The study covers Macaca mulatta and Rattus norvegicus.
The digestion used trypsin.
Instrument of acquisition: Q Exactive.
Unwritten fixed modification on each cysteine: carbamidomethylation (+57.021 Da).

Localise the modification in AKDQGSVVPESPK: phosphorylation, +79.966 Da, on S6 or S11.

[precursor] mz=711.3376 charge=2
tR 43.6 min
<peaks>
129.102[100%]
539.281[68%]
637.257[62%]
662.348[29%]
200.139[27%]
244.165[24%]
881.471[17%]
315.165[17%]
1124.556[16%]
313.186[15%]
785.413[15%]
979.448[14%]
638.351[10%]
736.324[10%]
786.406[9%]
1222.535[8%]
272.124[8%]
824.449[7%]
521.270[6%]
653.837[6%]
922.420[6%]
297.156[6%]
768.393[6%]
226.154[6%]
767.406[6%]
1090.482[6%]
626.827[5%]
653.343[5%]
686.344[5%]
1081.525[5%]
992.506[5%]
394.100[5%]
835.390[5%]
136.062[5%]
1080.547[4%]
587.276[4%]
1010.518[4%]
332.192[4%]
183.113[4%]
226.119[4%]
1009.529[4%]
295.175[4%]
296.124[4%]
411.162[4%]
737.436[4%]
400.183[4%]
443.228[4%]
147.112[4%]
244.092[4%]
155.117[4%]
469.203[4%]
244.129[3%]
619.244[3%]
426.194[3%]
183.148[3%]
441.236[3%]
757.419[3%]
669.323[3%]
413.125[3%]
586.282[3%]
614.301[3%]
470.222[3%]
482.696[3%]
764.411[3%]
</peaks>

A fit to y(5) at 637.257, y(6) at 736.324 and b(8) at 785.413 is obtained with S11 and not with S6. The modification sits at S11, so the peptide is AKDQGSVVPES(+79.97)PK.

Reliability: 0.99
Peak annotations:
129.102: y(1)-H2O
147.112: y(1)
183.113: b(2)-NH3
200.139: b(2)
226.154: y(2)-H2O
244.092: int(DQ)
244.129: int(KD)
244.165: y(2)
297.156: b(3)-H2O
313.186: y(3)-H3PO4
315.165: b(3)
394.100: int(PES(+79.97))
411.162: y(3)
426.194: b(4)-NH3
441.236: y(9)-H3PO4++
443.228: b(4)
539.281: y(5)-H3PO4
587.276: b(6)
619.244: y(5)-H2O
626.827: y(12)-H3PO4++
637.257: y(5)
638.351: y(6)-H3PO4
662.348: parent-H3PO4++
669.323: b(7)-NH3
686.344: b(7)
736.324: y(6)
757.419: a(8)
767.406: b(8)-H2O
768.393: b(8)-NH3
785.413: b(8)
824.449: y(8)-H3PO4
835.390: y(7)
881.471: y(9)-H3PO4
922.420: y(8)
979.448: y(9)
1009.529: y(10)-H3PO4
1090.482: y(10)-NH3
1124.556: y(11)-H3PO4
1222.535: y(11)